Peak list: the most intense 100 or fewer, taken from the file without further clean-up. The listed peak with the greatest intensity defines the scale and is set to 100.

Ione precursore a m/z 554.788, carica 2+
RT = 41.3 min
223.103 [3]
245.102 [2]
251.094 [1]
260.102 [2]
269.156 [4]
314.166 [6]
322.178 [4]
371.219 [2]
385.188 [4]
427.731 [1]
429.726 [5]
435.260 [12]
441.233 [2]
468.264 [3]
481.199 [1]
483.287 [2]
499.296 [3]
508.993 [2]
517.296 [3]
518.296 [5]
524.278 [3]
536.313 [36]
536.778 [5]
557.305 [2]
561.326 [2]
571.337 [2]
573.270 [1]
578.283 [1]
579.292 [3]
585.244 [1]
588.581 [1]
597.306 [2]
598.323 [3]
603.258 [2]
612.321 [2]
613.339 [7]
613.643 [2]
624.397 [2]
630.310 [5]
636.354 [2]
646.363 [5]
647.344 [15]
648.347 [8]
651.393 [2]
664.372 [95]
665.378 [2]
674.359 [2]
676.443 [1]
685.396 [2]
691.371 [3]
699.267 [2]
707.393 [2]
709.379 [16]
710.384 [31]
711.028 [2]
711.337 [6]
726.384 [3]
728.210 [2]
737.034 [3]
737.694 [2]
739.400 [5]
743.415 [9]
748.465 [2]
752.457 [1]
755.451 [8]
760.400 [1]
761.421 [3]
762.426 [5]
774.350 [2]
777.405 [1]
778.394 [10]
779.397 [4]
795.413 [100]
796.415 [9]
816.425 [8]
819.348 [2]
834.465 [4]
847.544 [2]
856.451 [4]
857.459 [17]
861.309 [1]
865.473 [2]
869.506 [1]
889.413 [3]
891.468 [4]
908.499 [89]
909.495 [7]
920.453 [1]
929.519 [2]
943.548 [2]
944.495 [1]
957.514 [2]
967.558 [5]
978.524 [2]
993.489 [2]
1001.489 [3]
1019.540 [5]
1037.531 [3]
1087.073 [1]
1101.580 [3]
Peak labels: y2 +RF 322.178, y3 +L 435.260, y4 +T 536.313, y5 +Q 664.372, y6 +M 795.413, y7 +L 908.499, y8 +E 1037.531, b3 +AEL 314.166, b5 +MQ 573.270, y4-18 518.296, y5-18 646.363, y5-17 647.344, y6-18 777.405, y6-17 778.394, y7-17 891.468, y8-18 1019.540, MQ internal 260.102, QTLR internal 499.296, y5-17 iso1 648.347, y5 iso1 665.378, y6-17 iso1 779.397, y6 iso1 796.415, y7 iso1 909.495
Proposed peptide: AELMQTLRF
Reliability: confident
Lower-ranked matches: none close
Mods: none
Formula: C49H81N13O14S
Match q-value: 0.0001
From protein: Small ribosomal subunit protein mS33 (MRPS33, Q9Y291)
Residues: 59-67
Organism: Homo sapiens
Measured neutral mass: 1107.561 Da
Apparently also in the isolation window: SYFPEITHI (2+, m/z 553.78): y2 269.156, y4 483.287, y5 612.321, y6 709.379, y7 856.451

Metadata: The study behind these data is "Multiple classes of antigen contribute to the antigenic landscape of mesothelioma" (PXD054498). The sample was taken from Homo sapiens. Sample details: material: pleural effusion cells; clinical group: epithelioid malignant pleural mesothelioma; extract: HLA class I peptides (W6/32 immunoprecipitation). Enzyme field: none; sample not digested. Instrument = Bruker Daltonics timsTOF series.